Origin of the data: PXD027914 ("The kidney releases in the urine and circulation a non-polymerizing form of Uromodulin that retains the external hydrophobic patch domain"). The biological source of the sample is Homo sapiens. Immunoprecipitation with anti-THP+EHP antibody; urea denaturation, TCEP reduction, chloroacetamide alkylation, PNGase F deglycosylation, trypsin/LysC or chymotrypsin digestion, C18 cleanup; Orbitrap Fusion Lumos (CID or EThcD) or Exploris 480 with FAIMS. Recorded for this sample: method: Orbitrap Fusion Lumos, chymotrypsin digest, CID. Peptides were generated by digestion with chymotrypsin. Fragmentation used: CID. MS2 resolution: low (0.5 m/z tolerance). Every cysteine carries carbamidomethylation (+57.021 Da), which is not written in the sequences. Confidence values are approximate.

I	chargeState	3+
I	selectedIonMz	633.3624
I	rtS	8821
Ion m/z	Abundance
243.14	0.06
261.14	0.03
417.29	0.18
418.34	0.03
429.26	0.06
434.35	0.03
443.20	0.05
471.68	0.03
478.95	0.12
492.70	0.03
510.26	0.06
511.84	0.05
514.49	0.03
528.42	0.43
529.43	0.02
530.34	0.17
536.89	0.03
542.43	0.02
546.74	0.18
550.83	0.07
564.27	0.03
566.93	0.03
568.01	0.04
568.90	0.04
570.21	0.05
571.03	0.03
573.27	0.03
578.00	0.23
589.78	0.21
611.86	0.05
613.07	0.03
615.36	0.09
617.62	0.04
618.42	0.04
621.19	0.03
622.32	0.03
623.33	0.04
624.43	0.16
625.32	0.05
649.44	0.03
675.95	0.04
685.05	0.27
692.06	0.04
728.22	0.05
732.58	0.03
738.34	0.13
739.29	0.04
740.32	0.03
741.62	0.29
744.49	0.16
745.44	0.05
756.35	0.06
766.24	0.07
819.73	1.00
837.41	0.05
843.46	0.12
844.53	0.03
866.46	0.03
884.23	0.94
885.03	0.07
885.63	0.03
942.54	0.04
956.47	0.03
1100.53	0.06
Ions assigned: y2 = 261.14 | y3 = 417.29 | y4 = 530.34 | y6 = 744.49 | y7 = 843.46 | y8 = 942.54 | b5 = 573.27 | b8 = 885.63 | b8 2+ = 443.20 | b9 = 956.47 | b9 2+ = 478.95 | b10 2+ = 528.42 | b11 2+ = 578.00 | b13 2+ = 685.05 | b14 2+ = 741.62 | b15 2+ = 819.73 | b15 3+ = 546.74 | b16 2+ = 884.23 | b16 3+ = 589.78 | y2-H2O = 243.14 | y3 M+1 = 418.34 | y6 M+1 = 745.44 | y7 M+1 = 844.53
Rank 1: TN[Deamidated]RTVQIAAVVDVIREL, probable
Elemental formula: C82H144N24O27 | Calculated mass: 1897.0633 Da | Mass error: +1.1 ppm | Intensity explained: 71% | Cleavages seen: 9 of 16 | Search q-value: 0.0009 | Source protein: Prolactin-inducible protein (PIP, P12273) | Position in protein: 104-120 | Neutral mass: 1897.065 Da